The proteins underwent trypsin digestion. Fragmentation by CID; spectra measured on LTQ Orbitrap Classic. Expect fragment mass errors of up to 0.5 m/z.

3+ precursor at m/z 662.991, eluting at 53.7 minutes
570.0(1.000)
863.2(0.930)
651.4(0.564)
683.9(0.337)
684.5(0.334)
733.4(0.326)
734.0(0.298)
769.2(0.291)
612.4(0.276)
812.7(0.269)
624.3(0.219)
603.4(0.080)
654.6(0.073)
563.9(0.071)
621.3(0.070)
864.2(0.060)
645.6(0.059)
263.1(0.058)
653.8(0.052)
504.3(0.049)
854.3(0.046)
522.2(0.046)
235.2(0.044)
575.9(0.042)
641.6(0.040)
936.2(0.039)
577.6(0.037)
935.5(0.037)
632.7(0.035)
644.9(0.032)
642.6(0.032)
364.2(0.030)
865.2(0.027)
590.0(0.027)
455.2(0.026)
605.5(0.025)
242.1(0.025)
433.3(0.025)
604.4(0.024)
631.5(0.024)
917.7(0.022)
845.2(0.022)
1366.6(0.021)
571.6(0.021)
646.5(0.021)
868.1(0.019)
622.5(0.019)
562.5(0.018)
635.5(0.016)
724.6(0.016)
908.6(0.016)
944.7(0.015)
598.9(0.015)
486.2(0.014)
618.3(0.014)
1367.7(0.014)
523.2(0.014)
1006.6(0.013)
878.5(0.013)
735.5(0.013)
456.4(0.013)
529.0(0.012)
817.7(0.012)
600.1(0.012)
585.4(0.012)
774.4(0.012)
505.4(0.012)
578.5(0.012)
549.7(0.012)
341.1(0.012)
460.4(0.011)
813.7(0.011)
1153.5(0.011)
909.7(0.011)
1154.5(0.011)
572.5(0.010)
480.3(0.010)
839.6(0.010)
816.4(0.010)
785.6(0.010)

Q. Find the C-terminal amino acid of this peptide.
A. Arginine, written R.

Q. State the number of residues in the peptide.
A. Residue count: 18.

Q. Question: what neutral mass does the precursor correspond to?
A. That works out to 1985.951 Da: (m/z − 1.00728) × 3.

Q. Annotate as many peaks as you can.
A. y_10²⁺ (577.6); y_12 +PD (1366.6); y_12²⁺ (683.9); y_13²⁺ +V (733.4); y_14²⁺ +A (769.2); y_15²⁺ +S (812.7); y_16²⁺ +T (863.2); b_2 +VY (263.1); b_3 +T (364.2); b_5 +SA (522.2); b_6 +V (621.3); y_17-H2O²⁺ (935.5); b_4-H2O (433.3); b_5-H2O (504.3); b_6-H2O (603.4); a_2 (235.2); y_17-H2O³⁺ or y_17-NH3³⁺ (624.3); b_5-H2O iso1 (505.4); b_5 iso1 (523.2); b_6-H2O iso1 (604.4); b_6 iso1 (622.5); y_12 iso1 (1367.7)

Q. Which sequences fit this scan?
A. VYTSAVPDMDYISGANKR
Match probability: 0.99

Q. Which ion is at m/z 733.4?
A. m/z 733.4 is due to y_13²⁺, that is, the last 13 residues (VPDMDYISGANKR), charge 2+.

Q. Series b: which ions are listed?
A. b2, b3, b5 and b6.

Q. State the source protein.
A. Phage-like protein (ERS852511_05117, A0A174V4I4), residues 96 to 113.